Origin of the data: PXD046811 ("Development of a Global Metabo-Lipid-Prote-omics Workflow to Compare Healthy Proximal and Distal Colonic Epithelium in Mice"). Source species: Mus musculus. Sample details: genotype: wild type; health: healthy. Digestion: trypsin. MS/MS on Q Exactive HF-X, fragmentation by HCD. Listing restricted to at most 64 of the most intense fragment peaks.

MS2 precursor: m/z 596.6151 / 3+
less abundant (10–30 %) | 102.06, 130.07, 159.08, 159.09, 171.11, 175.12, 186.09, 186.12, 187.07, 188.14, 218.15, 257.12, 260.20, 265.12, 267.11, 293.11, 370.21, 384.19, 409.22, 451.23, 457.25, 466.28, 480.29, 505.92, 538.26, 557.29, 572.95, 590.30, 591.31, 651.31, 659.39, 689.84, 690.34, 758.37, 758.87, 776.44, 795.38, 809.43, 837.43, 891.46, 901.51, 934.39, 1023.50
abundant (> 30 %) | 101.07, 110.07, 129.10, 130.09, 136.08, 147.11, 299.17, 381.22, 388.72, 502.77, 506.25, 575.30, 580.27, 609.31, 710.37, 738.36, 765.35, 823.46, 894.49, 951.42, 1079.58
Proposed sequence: RMISSYVGENAEFER
Match confidence: 90%
Modified residues: none; Theoretical neutral mass: 1786.8308 Da; Error: -4.1 ppm; Intensity explained: 28%; Bond coverage: 8 of 14; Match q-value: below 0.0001; Residues the ladder does not order: R1-S5, G8-E9, F13-E14
Peak annotations: 102.06 [imm. E] | 136.08 [imm. Y] | 175.12 [y1] | 451.23 [y3] | 557.29 [b5-H2O] | 575.30 [b5] | 580.27 [y4] | 651.31 [y5] | 738.36 [b6] | 765.35 [y6] | 809.43 [a7] | 837.43 [b7] | 934.39 [y8-NH3] | 951.42 [y8] | 1023.50 [b9]
Likely co-fragmented peptide: LGQALTEVYAK/2 at m/z 596.83, with 147.11 [y1] | 171.11 [b2] | 218.15 [y2] | 299.17 [b3] | 370.21 [b4] | 381.22 [y3] | 480.29 [y4] | 710.37 [y6] | 823.46 [y7] | 894.49 [y8] | 1079.58 [y10]